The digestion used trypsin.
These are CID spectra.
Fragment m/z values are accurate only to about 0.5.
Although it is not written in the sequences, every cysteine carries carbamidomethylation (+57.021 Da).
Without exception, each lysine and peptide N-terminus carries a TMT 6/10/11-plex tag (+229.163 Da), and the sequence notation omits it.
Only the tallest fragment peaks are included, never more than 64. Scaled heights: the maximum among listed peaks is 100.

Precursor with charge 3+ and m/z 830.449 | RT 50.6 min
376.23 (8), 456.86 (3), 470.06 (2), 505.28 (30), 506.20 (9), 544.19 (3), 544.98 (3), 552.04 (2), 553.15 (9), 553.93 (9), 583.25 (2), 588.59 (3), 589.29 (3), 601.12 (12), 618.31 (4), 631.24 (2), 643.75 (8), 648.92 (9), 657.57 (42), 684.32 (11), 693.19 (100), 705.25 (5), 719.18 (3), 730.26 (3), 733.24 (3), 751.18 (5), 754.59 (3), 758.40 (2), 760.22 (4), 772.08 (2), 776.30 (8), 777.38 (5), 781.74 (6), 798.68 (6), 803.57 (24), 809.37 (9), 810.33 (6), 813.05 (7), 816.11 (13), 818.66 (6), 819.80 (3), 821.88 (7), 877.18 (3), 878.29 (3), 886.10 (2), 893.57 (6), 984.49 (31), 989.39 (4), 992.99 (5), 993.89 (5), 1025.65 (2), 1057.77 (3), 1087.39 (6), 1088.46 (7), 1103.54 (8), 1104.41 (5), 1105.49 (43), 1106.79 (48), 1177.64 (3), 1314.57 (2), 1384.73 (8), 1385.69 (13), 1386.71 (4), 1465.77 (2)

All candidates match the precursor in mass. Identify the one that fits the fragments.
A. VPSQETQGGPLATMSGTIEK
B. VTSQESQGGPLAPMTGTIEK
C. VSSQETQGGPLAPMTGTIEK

The answer is VSSQETQGGPLAPMTGTIEK, option C. How many b and y ions match? 7 for A, 14 for B and 17 for C.

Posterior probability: 99%
Fragment matches: y(1) (376.23) | y(2) (505.28) | y(3) (618.31) | y(8) (1105.49) | y(8)++ (553.15) | y(17)++ (993.89) | b(4) (631.24) | b(7) (989.39) | b(9) (1103.54) | b(10)++ (601.12) | b(11)++ (657.57) | b(12) (1384.73) | b(12)++ (693.19) | b(16)++ (886.10) | b(18)++ (992.99) | y(5)-H2O (758.40) | b(18)-H2O++ (984.49) | b(12)-H2O++ or b(12)-NH3++ (684.32) | y(2) iso1 (506.20) | b(9) iso1 (1104.41)